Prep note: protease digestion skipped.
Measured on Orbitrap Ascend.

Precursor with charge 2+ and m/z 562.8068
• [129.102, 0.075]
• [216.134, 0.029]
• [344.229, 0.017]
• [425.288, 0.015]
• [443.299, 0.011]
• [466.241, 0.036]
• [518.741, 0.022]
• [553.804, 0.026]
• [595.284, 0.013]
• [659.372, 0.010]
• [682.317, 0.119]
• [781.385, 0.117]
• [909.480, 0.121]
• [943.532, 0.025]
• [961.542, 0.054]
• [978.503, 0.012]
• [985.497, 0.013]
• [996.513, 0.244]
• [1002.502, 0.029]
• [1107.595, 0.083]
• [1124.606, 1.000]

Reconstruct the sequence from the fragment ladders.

The precursor m/z of 562.8068 at charge 2+ translates to a neutral mass of 1123.599 Da.

Beginning at water plus a proton (19.018), read the y ions from the C-terminus:
y(n) 466.241: +447.223 = a gap (residues unknown)
y(n) 595.284: +129.043 = E
y(n) 682.317: +87.033 = S
y(n) 781.385: +99.068 = V
y(n) 909.480: +128.095 = K
y(n) 996.513: +87.033 = S
Beyond the last y ion, up to the whole peptide (MH+): 128.09 = K

Starting from a proton (1.007), the b series reads from the N-terminus:
b2 216.134: +215.127 = a gap that may be K + S (this step gives no order)
b3 344.229: +128.095 = K
b4 443.299: +99.070 = V
b6 659.372: +216.073 = a gap that may be D + T, or E + S (this step gives no order)
b8 943.532: +284.160 = a gap that may be Q + R (this step gives no order)
Going from the last b ion to the whole peptide (MH+ minus water): 163.06 = Y

These steps get as far as KSKVSE[284.160]Y, leaving the gaps open.

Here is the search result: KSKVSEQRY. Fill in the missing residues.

QR weighs 284.160, for the gap of 284.160.
Its calculated mass is 1123.599 Da, and the precursor gives 1123.599.

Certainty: 99%
Explained peaks: 466.241 (y3) | 595.284 (y4) | 682.317 (y5) | 781.385 (y6) | 909.480 (y7) | 996.513 (y8) | 216.134 (b2) | 344.229 (b3) | 443.299 (b4) | 659.372 (b6) | 943.532 (b8) | 978.503 (y8-H2O) | 425.288 (b4-H2O) | 553.804 (precursor-H2O^2) | 1124.606 (precursor)